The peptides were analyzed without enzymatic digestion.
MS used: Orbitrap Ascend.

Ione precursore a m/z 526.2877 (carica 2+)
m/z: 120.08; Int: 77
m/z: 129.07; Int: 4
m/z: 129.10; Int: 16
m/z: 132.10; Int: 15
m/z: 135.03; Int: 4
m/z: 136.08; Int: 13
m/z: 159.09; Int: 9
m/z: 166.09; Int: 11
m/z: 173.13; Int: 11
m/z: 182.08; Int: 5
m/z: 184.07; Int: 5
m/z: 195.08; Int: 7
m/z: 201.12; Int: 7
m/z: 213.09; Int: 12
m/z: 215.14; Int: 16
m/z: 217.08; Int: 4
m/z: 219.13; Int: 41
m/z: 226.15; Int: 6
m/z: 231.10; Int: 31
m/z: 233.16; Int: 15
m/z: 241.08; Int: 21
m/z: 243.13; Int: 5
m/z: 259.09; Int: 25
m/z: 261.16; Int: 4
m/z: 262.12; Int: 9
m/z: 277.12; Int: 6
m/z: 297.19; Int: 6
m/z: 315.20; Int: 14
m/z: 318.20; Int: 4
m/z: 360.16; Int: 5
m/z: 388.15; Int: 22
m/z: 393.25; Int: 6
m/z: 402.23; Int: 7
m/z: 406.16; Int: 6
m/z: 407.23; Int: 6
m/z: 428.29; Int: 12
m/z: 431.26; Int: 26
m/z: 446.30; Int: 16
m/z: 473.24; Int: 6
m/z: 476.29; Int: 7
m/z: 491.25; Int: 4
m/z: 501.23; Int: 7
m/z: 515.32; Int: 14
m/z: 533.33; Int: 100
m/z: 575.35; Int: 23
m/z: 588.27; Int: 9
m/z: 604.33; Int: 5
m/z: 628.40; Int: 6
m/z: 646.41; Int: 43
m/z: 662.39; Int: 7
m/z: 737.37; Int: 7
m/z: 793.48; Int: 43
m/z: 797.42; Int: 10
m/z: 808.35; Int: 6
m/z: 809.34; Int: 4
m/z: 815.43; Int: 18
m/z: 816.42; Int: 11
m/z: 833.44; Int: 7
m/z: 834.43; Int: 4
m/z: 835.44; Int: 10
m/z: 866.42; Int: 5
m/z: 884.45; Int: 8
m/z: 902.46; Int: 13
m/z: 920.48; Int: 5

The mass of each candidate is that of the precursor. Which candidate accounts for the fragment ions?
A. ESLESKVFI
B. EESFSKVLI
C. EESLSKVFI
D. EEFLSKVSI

EEFLSKVSI, candidate D. A count of matched b and y ions gives 4 for A, 4 for B, 5 for C and 11 for D.

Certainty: 99%
Matched peaks: 132.10 y1, 219.13 y2, 318.20 y3, 446.30 y4, 533.33 y5, 646.41 y6, 793.48 y7, 259.09 b2, 406.16 b3, 833.44 b7, 920.48 b8, 201.12 y2-H2O, 428.29 y4-H2O, 215.14 y4-NH3^2, 515.32 y5-H2O, 628.40 y6-H2O, 241.08 b2-H2O, 388.15 b3-H2O, 501.23 b4-H2O, 588.27 b5-H2O, 815.43 b7-H2O, 902.46 b8-H2O, 231.10 a2, 233.16 int. FL-CO, 261.16 int. FL, 277.12 int. EF, 297.19 int. SKV-H2O, 315.20 int. SKV, 402.23 int. SKVS, 476.29 int. FLSK, 120.08 imm F